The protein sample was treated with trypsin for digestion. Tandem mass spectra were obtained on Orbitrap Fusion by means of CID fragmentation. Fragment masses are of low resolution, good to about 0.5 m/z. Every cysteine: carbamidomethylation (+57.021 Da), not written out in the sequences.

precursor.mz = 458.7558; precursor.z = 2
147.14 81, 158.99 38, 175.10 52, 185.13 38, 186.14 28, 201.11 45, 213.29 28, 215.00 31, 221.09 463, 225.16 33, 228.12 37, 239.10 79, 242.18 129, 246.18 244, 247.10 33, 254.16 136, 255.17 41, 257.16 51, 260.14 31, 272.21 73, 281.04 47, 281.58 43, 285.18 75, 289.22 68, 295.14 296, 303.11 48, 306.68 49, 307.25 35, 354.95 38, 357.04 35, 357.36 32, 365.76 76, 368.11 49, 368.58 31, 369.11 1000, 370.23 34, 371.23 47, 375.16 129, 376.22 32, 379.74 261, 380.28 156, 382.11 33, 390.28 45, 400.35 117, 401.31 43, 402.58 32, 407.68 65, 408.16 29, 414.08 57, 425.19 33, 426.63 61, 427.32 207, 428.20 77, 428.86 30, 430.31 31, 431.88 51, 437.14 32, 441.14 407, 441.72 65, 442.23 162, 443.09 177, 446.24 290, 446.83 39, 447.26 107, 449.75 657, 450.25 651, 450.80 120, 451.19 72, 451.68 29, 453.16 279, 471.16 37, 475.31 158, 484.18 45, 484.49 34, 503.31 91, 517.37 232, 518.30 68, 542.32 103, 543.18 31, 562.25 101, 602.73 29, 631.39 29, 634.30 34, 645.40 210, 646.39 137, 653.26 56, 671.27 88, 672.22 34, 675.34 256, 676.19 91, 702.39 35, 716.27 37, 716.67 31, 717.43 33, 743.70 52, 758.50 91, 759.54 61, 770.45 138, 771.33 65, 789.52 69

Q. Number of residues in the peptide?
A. 9 residues in total.

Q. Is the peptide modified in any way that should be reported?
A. No, there is none to report.

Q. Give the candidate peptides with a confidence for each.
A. GTLQAAEVK 0.99

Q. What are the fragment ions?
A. y1 (147.14); y2 (246.18); b3-18 (254.16); b3 (272.21); y3 (375.16); y3 M+1 (376.22); y7^2 (379.74); b4 (400.35); b4 M+1 (401.31); y4 (446.24); precursor-18^2 (449.75); y5 (517.37); y5 M+1 (518.30); b6 (542.32); b6 M+1 (543.18); y6 (645.40); b7 (671.27); b7 M+1 (672.22); y7 (758.50); b8 (770.45); b8 M+1 (771.33)

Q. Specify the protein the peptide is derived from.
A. aspartate--tRNA ligase (AB1Y20_022768, A0AB34JH65), residues 207 to 215.

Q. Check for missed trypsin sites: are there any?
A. Zero.